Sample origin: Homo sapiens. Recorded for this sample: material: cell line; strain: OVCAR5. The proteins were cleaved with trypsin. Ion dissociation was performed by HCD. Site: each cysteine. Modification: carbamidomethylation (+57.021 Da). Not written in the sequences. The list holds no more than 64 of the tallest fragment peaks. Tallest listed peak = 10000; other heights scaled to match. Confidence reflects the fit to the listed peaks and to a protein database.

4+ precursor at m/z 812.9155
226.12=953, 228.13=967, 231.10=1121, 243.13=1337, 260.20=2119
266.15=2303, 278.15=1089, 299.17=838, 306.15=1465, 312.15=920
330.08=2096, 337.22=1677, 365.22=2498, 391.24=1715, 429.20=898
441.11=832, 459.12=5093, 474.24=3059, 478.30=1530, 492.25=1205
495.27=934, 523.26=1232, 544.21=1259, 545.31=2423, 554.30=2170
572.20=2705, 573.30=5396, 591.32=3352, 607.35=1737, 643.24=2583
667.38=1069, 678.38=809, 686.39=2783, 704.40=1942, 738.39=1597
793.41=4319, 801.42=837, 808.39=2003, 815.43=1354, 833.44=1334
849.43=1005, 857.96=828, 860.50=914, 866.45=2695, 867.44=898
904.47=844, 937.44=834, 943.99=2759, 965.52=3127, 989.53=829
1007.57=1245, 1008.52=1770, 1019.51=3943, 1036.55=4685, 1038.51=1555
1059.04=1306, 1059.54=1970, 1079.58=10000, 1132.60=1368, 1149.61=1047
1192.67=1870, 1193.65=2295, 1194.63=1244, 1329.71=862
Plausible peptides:
#1 EPPPAVLEADLTEGDLANSHLPSEVLYMLK - 0.99
PTMs: none | Elemental formula: C145H230N34O48S | Calculated monoisotopic mass: 3247.6322 Da | Matched intensity: 55% | From protein: Patatin-like phospholipase domain-containing protein 6 (PNPLA6, Q8IY17) | Protein's organism: Homo sapiens | Neutral mass: 3247.633 Da | Residues the ladder does not order: E1-A5, G14-D15, A17-H20, P22-V25, L29-K30
Assignments: 231.10 (int TE), 243.13 (int LE), 260.20 (y2), 266.15 (int PPA), 299.17 (int LAN), 306.15 (b3-18), 365.22 (int PPAV), 391.24 (y3), 429.20 (int LEAD), 474.24 (b5-18), 478.30 (int PPAVL), 492.25 (b5), 554.30 (y4), 573.30 (b6-18), 591.32 (b6), 607.35 (int PPAVLE), 667.38 (y5), 686.39 (b7-18), 704.40 (b7), 801.42 (y14^2+), 815.43 (b8-18), 833.44 (b8), 857.96 (y15^2+), 904.47 (b9), 943.99 (y17^2+), 1008.52 (y18^2+), 1019.51 (b10), 1059.04 (y19^2+), 1059.54 (y19^2+ 13C), 1079.58 (y9), 1132.60 (b11), 1192.67 (y10)